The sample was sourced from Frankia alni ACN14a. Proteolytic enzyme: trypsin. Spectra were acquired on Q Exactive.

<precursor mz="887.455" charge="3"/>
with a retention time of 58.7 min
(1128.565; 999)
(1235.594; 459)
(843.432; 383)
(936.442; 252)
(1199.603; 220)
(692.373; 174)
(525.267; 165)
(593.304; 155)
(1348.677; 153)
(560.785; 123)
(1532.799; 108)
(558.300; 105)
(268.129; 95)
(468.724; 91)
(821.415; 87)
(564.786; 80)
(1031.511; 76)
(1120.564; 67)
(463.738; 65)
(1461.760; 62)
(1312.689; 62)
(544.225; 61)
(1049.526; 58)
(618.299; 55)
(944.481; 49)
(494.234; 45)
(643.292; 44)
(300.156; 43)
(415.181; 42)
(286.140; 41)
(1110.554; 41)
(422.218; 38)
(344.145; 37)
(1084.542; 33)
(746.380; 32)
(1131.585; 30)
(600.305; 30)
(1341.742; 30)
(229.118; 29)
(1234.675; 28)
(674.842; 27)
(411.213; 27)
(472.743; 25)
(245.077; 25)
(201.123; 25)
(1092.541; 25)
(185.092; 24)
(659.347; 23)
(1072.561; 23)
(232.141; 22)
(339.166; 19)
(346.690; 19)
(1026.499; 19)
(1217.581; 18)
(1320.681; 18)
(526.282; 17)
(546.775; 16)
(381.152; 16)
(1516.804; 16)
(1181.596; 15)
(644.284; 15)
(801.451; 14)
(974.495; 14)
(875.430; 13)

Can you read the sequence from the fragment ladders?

The uncharged mass of the precursor at m/z 887.455 (3+) is 2659.343 Da.

Beginning at water plus a proton (19.018), read the y ions from the C-terminus:
y2 232.141: +213.123 = a gap that could be G + R, or N + V
y? 558.300: +326.159 = residues not identified by this step
y? 659.347: +101.047 = T
y? 746.380: +87.033 = S
y? 843.432: +97.052 = P
y? 944.481: +101.049 = T
y? 1031.511: +87.030 = S
y? 1128.565: +97.054 = P
y? 1199.603: +71.038 = A
y? 1312.689: +113.086 = L/I
Taking the last y ion from MH+ leaves 1347.66 = residues not identified by this step

b series (read from the N-terminus; start 1.007, a proton):
b? 381.152: +380.145 = residues not identified by this step
b? 494.234: +113.082 = L/I
b? 593.304: +99.070 = V
b? 692.373: +99.069 = V
b? 821.415: +129.042 = E
b? 936.442: +115.027 = D
b? 1049.526: +113.084 = L/I
b? 1120.564: +71.038 = A
b? 1235.594: +115.030 = D
b? 1348.677: +113.083 = L/I
b? 1461.760: +113.083 = L/I
b? 1532.799: +71.039 = A

Combined: {380.145}LVVEDLADLLAPSTPST{326.159}{213.123}. These steps give only the mass of each gap. Any L could be I.

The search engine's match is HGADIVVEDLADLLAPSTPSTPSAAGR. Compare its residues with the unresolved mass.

The gap of 380.145 is HGAD, calculated 380.144.
The gap of 326.159 is PSAA, calculated 326.159.
The gap of 213.123 is GR, calculated 213.123.
Its calculated mass is 2659.345 Da, and the precursor gives 2659.343.

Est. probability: 0.99
Assignments:
185.092	int. PS
201.123	int. DI-CO
229.118	int. DI
232.141	y2
245.077	int. ED
268.129	int. PST-H2O
286.140	int. PST
300.156	int. ADI
344.145	int. VED
346.690	b7++
381.152	b4
411.213	b8++
415.181	int. DLAD
422.218	y9++
463.738	y10-H2O++
468.724	b9++
472.743	y10++
494.234	b5
525.267	b10++
558.300	y6
560.785	b11++
564.786	y12++
593.304	b6
600.305	y13++
618.299	b12++
659.347	y7
674.842	b13++
692.373	b7
746.380	y8
821.415	b8
843.432	y9
936.442	b9
944.481	y10
1031.511	y11
1049.526	b10
1110.554	y12-H2O
1120.564	b11
1128.565	y12
1181.596	y13-H2O
1199.603	y13
1217.581	b12-H2O
1235.594	b12
1312.689	y14
1320.681	a13
1348.677	b13
1461.760	b14
1532.799	b15